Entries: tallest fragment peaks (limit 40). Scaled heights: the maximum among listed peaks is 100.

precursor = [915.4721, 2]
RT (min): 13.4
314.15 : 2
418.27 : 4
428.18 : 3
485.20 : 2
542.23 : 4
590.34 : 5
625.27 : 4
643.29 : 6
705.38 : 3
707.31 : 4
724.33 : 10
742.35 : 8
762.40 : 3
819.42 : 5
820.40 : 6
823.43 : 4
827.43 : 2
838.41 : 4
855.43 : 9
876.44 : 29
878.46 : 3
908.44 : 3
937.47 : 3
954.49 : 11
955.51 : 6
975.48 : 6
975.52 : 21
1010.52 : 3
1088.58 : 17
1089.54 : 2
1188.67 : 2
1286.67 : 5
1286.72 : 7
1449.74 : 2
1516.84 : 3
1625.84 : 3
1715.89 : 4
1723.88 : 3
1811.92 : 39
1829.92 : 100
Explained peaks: 418.27 [y4] | 590.34 [y6] | 705.38 [y7] | 762.40 [y8] | 819.42 [y9] | 876.44 [y10] | 975.52 [y11] | 1088.58 [y12] | 1715.89 [y19] | 314.15 [b3] | 428.18 [b4] | 485.20 [b5] | 542.23 [b6] | 643.29 [b7] | 742.35 [b8] | 855.43 [b9] | 954.49 [b10] | 625.27 [b7-H2O] | 724.33 [b8-H2O] | 838.41 [b9-NH3] | 937.47 [b10-NH3] | 827.43 [a9] | 1829.92 [prec]
Peptide call: NAQNGGTVIVGGGDTATVAK (0.99)
Modified residues: none
Calculated mass: 1828.9279 Da
Matched intensity: 72%
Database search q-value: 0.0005
Neutral mass: 1828.930 Da
Residues the ladder does not order: A2-Q3, T15-A16, T17-K20

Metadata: The digesting enzyme was trypsin. Instrument: autoflex (fragmentation by CID).